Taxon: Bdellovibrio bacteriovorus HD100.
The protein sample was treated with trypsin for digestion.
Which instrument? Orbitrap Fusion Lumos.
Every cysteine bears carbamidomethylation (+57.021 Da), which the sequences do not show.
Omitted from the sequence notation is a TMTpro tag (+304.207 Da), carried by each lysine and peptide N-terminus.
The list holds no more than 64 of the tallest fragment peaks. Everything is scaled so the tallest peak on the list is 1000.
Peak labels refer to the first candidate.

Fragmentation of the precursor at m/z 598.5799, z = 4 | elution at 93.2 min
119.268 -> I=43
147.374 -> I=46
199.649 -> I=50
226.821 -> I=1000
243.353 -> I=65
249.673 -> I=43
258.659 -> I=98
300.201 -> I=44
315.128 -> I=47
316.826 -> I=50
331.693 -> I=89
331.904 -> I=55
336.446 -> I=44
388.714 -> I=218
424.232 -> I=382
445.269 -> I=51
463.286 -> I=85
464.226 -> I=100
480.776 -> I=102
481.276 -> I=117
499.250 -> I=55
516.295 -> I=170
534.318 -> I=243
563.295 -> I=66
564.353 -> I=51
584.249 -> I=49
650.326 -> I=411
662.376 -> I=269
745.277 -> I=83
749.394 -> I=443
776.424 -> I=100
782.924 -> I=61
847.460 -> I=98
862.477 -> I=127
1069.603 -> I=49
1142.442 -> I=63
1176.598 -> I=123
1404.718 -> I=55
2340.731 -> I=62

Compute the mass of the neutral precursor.
Take the m/z, subtract 1.00728, multiply what remains by 4, and you get 2390.290 Da.

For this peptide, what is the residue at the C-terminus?
Residue: arginine (R).

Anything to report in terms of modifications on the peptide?
No reportable modification.

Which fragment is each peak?
464.226 = y4; 563.295 = y5 +V; 650.326 = y6 +S; 749.394 = y7 +V; 862.477 = y8 +I; 1176.598 = y11 +DQA; 463.286 = b2 +AS; 534.318 = b3 +A; 662.376 = b4 +Q; 776.424 = b5 +N; 847.460 = b6 +A; 445.269 = b2-H2O; 315.128 = int DQA

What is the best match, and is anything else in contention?
ASAQNALAAIDQAIVSVSAMR
Confidence: near certain, 99%